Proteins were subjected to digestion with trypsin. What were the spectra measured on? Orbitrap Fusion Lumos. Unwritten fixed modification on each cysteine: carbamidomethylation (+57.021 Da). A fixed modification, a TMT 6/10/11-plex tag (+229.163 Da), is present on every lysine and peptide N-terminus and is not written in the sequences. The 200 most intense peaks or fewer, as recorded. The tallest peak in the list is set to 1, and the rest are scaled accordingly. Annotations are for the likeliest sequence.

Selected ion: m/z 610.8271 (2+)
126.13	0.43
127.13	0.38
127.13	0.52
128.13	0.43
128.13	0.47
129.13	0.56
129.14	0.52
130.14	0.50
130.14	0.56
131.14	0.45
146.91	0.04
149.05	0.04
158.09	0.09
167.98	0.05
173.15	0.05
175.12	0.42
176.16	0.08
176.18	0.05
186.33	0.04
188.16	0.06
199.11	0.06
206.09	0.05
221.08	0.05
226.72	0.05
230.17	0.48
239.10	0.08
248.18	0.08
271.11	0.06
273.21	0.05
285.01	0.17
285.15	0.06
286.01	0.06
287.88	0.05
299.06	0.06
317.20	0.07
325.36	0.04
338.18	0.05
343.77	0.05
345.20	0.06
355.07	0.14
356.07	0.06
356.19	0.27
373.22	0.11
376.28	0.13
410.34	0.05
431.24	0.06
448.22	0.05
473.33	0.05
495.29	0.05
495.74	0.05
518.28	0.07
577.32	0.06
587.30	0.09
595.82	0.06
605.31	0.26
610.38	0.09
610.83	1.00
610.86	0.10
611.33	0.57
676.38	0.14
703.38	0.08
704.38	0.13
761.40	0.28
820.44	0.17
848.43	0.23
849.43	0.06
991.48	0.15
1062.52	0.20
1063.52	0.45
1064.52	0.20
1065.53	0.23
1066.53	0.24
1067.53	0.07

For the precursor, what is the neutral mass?
1219.640 Da; that is (m/z − 1.00728) times 2.

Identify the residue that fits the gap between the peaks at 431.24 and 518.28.
The gap equals 87.04 and corresponds to serine (S), which has a residue mass of 87.03.

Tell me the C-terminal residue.
That is arginine (R).

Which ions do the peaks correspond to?
175.12 y1 +R; 373.22 y3 +PT; 703.38 y7; 317.20 b1 +S; 431.24 b2 +N; 518.28 b3 +S; 605.31 b4 +S; 704.38 b5 +V; 761.40 b6 +G; 848.43 b7 +S; 158.09 y1-NH3; 356.19 y3-NH3; 587.30 b4-H2O; 577.32 a4; 676.38 a5; 820.44 a7; 610.83 prec^2+; 230.17 intact tag; 126.13 tag reporter; 127.13 tag reporter; 127.13 tag reporter; 128.13 tag reporter; 128.13 tag reporter; 129.13 tag reporter; 129.14 tag reporter; 130.14 tag reporter; 130.14 tag reporter; 131.14 tag reporter; 611.33 prec^2+ M+1; 849.43 b7 M+1

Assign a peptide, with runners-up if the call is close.
SNSSVGSPTR
ID confidence: 0.99
Close rivals: nothing close

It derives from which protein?
Protein TANC2 (Tanc2, A2A690), residues 1474 to 1483.

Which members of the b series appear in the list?
b1, b2, b3, b4, b5, b6 and b7.

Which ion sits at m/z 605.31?
The identity of the m/z 605.31 peak is b4: the first 4 residues (SNSS), charge 1+.